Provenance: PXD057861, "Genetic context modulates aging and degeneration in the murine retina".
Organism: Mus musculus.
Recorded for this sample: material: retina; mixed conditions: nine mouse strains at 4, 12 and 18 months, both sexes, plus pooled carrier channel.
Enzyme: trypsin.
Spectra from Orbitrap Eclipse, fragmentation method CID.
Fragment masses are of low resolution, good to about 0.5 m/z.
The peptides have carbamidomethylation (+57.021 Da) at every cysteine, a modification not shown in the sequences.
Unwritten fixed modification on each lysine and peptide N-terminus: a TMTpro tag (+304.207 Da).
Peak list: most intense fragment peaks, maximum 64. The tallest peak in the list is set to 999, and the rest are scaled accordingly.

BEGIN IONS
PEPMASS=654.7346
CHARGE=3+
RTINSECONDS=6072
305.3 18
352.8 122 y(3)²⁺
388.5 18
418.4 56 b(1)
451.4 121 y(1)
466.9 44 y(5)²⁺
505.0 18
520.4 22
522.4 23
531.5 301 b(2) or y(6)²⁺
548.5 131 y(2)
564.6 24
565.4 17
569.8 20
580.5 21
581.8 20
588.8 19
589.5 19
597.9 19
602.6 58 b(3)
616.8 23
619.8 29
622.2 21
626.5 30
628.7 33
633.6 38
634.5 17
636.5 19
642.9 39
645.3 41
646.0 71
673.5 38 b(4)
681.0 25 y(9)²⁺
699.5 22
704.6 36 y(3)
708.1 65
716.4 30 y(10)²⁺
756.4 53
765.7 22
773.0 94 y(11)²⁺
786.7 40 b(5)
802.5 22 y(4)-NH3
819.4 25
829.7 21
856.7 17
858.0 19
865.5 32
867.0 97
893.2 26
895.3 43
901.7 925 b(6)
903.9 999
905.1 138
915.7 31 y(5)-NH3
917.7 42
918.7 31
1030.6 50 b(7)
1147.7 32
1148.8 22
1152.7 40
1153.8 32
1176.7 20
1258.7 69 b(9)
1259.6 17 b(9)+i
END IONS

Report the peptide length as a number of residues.
12 amino acid residues.

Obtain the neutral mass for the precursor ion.
1961.182 Da, calculated as (m/z − 1.00728) × 3.

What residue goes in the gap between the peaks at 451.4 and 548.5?
It works out to 97.1, which fits proline (P) (residue mass 97.1).

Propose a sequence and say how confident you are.
LLAAIDEIDRPK
Match confidence: confident, 99%

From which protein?
Syndetin (Vps50, Q8CI71), residues 952 to 963.

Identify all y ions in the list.
y1, y2, y3, y5, y9, y10 and y11.

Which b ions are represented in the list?
b1, b3, b4, b5, b6, b7 and b9.

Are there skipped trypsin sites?
The peptide contains none.